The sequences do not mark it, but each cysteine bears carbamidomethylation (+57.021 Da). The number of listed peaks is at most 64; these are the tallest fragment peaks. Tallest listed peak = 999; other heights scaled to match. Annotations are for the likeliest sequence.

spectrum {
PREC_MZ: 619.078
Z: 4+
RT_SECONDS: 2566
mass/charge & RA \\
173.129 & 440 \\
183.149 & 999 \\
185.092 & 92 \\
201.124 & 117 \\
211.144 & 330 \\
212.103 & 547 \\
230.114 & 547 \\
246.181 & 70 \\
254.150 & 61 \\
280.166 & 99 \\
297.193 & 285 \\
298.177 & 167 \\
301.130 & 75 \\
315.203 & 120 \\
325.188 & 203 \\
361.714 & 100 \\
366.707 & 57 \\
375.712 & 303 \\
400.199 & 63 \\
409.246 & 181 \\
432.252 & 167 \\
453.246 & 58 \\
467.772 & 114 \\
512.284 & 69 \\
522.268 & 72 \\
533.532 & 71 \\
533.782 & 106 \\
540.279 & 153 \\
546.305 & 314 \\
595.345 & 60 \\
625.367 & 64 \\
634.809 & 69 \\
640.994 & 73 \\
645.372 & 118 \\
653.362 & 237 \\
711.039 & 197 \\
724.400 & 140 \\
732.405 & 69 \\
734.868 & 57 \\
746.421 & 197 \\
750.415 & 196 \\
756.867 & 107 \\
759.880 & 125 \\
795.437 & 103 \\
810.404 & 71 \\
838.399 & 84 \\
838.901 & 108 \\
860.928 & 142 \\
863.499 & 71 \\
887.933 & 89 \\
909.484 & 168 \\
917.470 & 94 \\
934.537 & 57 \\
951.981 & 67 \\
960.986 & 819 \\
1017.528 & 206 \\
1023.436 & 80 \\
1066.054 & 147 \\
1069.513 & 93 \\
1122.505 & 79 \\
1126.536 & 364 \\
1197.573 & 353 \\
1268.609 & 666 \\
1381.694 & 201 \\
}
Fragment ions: {"183.149": "LP-CO internal", "960.986": "y17++", "1268.609": "y11+", "212.103": "b3-H2O+", "230.114": "b3+", "173.129": "SL-CO internal", "1126.536": "y9+", "1197.573": "y10+", "211.144": "LP internal", "546.305": "y4+", "1017.528": "y18++", "325.188": "b4-H2O+", "1381.694": "y12+", "711.039": "y19+++", "746.421": "y6+", "409.246": "y3+", "909.484": "y7+", "298.177": "SLP internal", "1066.054": "y19++", "860.928": "y15++", "759.880": "y13++", "645.372": "y5+", "201.124": "SL internal", "280.166": "SLP-H2O internal", "917.470": "y16++", "1069.513": "y8+", "301.130": "HY internal", "640.994": "y17+++", "810.404": "y14++", "246.181": "y2+", "634.809": "y11++", "951.981": "y17-H2O++", "400.199": "VHY internal", "453.246": "LTTH internal"}
Proposed sequence: AASLPISLTTHIAAGCYTVHYVK [almost certain]
Modifications: only the fixed ones
Elemental formula: C112H177N29O32S
Calculated mass: 2472.2835 Da
Intensity explained: 71%
Bond coverage: 19 of 22
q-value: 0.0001
Measured neutral mass: 2472.283 Da
Order taken from the database: A1-S3, V22-K23

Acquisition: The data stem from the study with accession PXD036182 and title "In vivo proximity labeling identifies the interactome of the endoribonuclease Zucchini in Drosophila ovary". Sample: Drosophila melanogaster. Conditions of this sample: material: ovary; genotype: transgenic Zucchini-TurboID; treatment: bait: Zucchini-TurboID; extract: streptavidin-enriched biotinylated peptides. Protein digestion was performed with trypsin. Acquisition details: instrument Orbitrap Eclipse, fragmentation HCD.